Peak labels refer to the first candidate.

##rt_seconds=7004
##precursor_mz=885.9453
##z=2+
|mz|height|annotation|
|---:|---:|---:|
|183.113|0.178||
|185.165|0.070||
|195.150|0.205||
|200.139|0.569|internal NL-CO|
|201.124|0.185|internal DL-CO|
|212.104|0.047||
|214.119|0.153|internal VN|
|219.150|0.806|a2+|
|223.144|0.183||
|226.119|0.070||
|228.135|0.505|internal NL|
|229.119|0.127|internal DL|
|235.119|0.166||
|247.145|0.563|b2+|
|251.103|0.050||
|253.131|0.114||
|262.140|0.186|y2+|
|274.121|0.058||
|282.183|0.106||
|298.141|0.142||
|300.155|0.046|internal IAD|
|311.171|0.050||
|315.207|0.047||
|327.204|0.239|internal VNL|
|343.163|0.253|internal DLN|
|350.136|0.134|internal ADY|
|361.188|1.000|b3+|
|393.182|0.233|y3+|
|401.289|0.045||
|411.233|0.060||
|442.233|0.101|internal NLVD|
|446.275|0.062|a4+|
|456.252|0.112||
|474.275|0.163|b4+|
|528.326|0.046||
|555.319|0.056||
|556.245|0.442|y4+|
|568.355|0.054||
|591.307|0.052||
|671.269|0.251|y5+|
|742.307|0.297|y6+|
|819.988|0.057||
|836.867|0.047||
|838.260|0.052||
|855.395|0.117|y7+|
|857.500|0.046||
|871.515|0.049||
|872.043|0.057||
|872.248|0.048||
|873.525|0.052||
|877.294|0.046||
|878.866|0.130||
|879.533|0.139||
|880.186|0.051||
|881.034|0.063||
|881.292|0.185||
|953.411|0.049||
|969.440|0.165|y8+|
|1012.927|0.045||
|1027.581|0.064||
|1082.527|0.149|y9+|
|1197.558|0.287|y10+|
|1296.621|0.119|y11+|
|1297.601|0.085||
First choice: FVNLVDLNIADYMDK with an M+1 precursor
Probability correct: 90%
Mods: none; Elemental formula: C80H124N18O25S; Calculated mass: 1768.8706 Da; Share of listed intensity explained: 69%; Backbone bonds with an ion: 12 of 14; Observed mass: 1769.876 Da (M+1 peak); Residues whose order the peaks leave open: F1-V2, D14-K15

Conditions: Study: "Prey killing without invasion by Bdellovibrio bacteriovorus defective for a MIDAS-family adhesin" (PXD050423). Proteomics of empty E. coli prey bdelloplasts left after predation by a Bdellovibrio bacteriovorus mutant lacking the MIDAS adhesin gene bd0875. The aim was to show that predator proteins secreted during failed invasion remain in the dead prey. A single enriched sample was analysed. Recorded for this sample: organism: Escherichia coli prey with Bdellovibrio bacteriovorus predator; strain: B. bacteriovorus HD100 Δbd0875 on E. coli S17-1; material: empty bdelloplasts enriched by Percoll gradient; genotype: predator deletion of bd0875 (MIDAS adhesin). The proteins had been digested by trypsin. Mass spectrometer Q Exactive, fragmentation HCD.